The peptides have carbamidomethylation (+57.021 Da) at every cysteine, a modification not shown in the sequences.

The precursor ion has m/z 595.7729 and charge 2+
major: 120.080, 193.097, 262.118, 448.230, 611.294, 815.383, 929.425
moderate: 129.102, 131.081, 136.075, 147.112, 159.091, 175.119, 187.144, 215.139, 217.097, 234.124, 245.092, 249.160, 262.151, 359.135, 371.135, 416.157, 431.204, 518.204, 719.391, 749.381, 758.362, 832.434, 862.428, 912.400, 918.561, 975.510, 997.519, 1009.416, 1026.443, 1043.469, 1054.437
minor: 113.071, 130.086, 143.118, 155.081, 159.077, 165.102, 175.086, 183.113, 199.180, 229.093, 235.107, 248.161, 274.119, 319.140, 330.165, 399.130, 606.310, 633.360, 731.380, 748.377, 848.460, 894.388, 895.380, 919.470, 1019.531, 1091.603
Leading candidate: FNNGFYWSR
Confidence: confident, 99%
Elemental formula: C57H71N15O14
Error: +0.6 ppm
Intensity explained: 62%
Bonds covered: 8 of 8
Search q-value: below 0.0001
Protein: Hypothetical lipoprotein (Fjoh_3186, A5FF13)
Residues: 100-108
Observed mass: 1189.531 Da
Ions assigned:
y1+: 175.119
y2+: 262.151
y3+: 448.230
y4+: 611.294
y5+: 758.362
y6+: 815.383
y7+: 929.425
y8+: 1043.469
b2+: 262.118
y3-NH3+: 431.204
y7-NH3+: 912.400
y8-NH3+: 1026.443
b2-NH3+: 245.092
b3-NH3+: 359.135
b4-NH3+: 416.157
a2+: 234.124
NN internal: 229.093
WS internal: 274.119
NGF internal: 319.140
immonium F: 120.080
immonium Y: 136.075
immonium W: 159.091

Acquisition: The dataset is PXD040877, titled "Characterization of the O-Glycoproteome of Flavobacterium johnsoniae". Origin (species): Flavobacterium johnsoniae UW101. Sample conditions: strain: UW101; extract: SDS-PAGE gel bands, trypsin digest. Digestion enzyme: trypsin. These spectra were measured on Orbitrap Fusion Lumos.